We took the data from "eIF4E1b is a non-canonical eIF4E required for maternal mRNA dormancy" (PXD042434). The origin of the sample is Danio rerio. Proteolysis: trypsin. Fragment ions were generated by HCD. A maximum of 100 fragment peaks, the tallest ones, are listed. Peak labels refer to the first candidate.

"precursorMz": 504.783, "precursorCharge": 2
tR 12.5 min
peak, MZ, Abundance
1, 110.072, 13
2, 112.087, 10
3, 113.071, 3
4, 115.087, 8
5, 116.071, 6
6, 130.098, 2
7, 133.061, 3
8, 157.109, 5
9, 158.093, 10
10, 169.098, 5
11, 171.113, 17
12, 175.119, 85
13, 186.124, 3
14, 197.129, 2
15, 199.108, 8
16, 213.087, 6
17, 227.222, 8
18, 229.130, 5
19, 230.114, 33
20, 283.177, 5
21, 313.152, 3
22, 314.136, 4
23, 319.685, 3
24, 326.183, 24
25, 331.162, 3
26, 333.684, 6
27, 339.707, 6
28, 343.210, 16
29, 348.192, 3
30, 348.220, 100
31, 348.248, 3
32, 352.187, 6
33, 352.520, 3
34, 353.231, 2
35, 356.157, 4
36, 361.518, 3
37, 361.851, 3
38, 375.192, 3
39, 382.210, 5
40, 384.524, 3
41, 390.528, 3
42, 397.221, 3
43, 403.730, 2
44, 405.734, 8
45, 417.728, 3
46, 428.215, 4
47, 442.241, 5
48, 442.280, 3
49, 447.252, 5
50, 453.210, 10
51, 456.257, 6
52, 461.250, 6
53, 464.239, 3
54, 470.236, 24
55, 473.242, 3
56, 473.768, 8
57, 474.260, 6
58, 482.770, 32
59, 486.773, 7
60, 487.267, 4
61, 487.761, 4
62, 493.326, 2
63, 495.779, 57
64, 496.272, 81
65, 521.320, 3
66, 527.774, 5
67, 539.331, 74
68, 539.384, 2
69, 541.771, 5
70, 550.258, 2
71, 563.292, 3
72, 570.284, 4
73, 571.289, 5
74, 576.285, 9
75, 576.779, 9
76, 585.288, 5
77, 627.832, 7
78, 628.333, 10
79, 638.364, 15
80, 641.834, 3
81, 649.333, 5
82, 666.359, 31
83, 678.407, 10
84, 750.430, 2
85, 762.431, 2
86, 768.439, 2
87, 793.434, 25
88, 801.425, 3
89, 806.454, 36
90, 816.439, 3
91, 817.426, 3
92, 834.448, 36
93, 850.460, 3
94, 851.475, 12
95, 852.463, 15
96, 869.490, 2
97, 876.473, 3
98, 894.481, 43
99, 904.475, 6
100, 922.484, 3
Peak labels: 112.087 imm R-NH3, 157.109 y1-H2O, 158.093 y1-NH3, 169.098 int(PA), 171.113 a2, 175.119 y1, 197.129 int(PV), 199.108 b2, 229.130 y2-NH3, 314.136 b3, 326.183 y3-NH3, 333.684 b6++, 339.707 y6-NH3++, 343.210 y3, 348.220 y6++, 353.231 int(RPV), 382.210 b7++, 397.221 y7-NH3++, 405.734 y7++, 417.728 b8++, 442.241 a4, 442.280 y4, 447.252 y8-H2O++, 453.210 b4-NH3, 456.257 y8++, 470.236 b4, 495.779 precursor-H2O++, 496.272 precursor-NH3++, 539.331 y5, 550.258 b5-NH3, 638.364 a6, 649.333 b6-NH3, 666.359 b6, 678.407 y6-NH3, 793.434 y7-NH3, 806.454 a8, 816.439 b8-H2O, 817.426 b8-NH3, 834.448 b8, 894.481 y8-NH3
Rank 1: PTDRPVPAR [99%]
Formula: C43H73N15O13 | Explained intensity: 70% | Backbone bonds with an ion: 8 of 8 | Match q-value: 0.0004